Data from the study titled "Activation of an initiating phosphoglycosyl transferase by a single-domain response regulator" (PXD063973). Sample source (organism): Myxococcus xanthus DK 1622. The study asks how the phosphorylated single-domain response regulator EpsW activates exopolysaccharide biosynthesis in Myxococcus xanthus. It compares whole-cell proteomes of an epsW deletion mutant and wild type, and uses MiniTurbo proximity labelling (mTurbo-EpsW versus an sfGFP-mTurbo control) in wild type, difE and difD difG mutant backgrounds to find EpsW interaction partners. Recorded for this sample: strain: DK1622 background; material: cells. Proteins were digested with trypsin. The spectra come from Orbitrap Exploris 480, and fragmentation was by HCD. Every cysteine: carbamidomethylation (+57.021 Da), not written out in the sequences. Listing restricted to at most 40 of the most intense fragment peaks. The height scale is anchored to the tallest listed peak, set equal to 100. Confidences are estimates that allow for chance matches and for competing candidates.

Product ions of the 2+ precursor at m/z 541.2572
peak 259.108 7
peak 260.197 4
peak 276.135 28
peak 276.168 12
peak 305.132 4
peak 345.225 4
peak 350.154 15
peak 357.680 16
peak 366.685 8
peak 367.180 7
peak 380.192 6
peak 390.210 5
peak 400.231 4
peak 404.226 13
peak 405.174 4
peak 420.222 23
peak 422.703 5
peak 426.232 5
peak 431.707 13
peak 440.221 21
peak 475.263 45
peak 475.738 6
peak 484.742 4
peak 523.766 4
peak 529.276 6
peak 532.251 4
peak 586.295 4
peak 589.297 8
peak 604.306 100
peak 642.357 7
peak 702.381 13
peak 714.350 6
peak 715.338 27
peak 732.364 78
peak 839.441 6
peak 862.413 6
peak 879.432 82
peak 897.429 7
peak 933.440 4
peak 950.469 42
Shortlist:
#1 MAFQEAQTR, probability 99%
Formula: C45H72N14O15S
Calculated monoisotopic mass: 1080.5022 Da
Share of listed intensity explained: 80%
Bond coverage: 7 of 8
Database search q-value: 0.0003
Protein match: Thioesterase domain protein (MXAN_2590, Q1D964)
Protein positions: 140-148
Organism: Myxococcus xanthus
Precursor neutral mass: 1080.500 Da
Residues whose order the peaks leave open: T8-R9
Peak identities: 276.17 -> y2+, 404.23 -> y3+, 475.26 -> y4+, 604.31 -> y5+, 732.36 -> y6+, 366.69 -> y6++, 879.43 -> y7+, 440.22 -> y7++, 950.47 -> y8+, 475.74 -> y8++, 350.15 -> b3+, 586.30 -> y5-H2O+, 714.35 -> y6-H2O+, 715.34 -> y6-NH3+, 357.68 -> y6-H2O++, 862.41 -> y7-NH3+, 431.71 -> y7-NH3++, 933.44 -> y8-NH3+, 532.25 -> precursor-H2O++, 276.14 -> int. FQ
Probably mixed in: LEHLEDAVR, charge 2, m/z 541.29; its peaks: 345.23 -> y3+, 380.19 -> b3+, 589.30 -> y5+, 702.38 -> y6+, 839.44 -> y7+